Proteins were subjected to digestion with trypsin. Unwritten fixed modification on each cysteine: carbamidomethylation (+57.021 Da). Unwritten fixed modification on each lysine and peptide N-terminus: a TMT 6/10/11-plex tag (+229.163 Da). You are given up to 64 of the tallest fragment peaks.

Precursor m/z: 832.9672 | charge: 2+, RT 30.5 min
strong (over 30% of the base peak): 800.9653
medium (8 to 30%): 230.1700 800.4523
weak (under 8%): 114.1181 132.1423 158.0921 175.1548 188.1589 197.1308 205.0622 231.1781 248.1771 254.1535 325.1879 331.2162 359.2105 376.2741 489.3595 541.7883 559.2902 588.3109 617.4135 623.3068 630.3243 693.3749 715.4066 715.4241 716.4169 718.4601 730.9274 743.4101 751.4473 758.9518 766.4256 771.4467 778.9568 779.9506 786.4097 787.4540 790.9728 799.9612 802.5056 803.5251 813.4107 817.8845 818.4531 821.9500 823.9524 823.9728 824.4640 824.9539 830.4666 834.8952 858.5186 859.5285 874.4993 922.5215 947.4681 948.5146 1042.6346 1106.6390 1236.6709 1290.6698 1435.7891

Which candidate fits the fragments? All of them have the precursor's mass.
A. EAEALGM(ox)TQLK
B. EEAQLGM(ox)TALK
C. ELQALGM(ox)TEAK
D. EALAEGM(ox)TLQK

EAEALGM(ox)TQLK, labeled A. Matched ions (b and y): 11 for A, 5 for B, 2 for C and 7 for D.

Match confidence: 0.99
Peak assignments: intact tag = 230.1700 | a1 = 331.2162 | b1 = 359.2105 | y1 = 376.2741 | y2 = 489.3595 | b3 = 559.2902 | y3 = 617.4135 | b4 = 630.3243 | y4 = 718.4601 | b5 = 743.4101 | prec-CH4SO++ = 800.9653 | y6-CH4SO = 858.5186 | y6-CH4SO M+1 = 859.5285 | y6 = 922.5215 | b7 = 947.4681 | y8-CH4SO = 1042.6346 | y8 = 1106.6390